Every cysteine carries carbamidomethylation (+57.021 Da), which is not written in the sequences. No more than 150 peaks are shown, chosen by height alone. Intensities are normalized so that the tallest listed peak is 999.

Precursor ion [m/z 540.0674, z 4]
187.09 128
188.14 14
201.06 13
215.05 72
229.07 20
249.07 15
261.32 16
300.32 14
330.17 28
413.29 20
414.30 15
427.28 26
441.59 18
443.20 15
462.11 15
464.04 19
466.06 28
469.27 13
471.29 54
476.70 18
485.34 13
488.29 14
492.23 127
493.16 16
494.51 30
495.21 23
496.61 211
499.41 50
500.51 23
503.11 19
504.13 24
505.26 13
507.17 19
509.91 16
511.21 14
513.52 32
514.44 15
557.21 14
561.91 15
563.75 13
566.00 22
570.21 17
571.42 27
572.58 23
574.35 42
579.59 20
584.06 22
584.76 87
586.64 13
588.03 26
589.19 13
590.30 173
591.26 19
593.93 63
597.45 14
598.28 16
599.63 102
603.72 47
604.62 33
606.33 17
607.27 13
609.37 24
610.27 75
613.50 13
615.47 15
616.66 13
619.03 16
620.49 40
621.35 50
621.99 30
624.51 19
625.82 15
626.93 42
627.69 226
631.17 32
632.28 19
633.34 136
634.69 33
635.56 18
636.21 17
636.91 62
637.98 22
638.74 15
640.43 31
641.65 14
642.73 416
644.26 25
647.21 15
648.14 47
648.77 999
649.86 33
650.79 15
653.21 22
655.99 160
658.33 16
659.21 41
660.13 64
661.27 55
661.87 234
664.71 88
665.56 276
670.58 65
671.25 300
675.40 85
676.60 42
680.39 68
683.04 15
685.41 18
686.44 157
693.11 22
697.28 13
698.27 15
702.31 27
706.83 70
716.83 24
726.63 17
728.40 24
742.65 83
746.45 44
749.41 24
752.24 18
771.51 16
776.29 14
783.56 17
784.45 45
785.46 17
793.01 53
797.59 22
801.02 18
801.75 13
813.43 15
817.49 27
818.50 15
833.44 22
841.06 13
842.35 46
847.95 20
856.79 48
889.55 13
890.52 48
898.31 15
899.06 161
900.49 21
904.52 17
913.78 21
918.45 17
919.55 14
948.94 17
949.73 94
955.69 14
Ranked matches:
1. TLDLAIKGSKIVTAATKNALE, probability 99%
Modified residues: none
Molecular formula: C95H169N25O31
Precursor error: -0.5 ppm
Cleavages seen: 8 of 20
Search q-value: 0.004
Assignments:
187.09: a2
215.05: b2
330.17: b3
574.35: y5
633.34: b19+++
642.73: y19-H2O+++ or y19-NH3+++
648.77: y19+++
661.87: b13-H2O++
671.25: b13++
675.40: y6
676.60: y6 isotope
686.44: y20+++
746.45: y7
817.49: y8
818.50: y8 isotope

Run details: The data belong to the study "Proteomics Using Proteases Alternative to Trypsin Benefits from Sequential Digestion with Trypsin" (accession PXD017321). This one is from Schizosaccharomyces pombe OY26. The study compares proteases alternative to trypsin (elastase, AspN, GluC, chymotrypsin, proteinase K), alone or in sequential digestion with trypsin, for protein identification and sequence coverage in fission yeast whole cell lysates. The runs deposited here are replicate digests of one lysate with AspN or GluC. Proteolysis: Glu-C. MS instrument: LTQ Orbitrap Elite | fragmentation: CID. Fragments were measured at unit resolution, so match them within 0.5 m/z.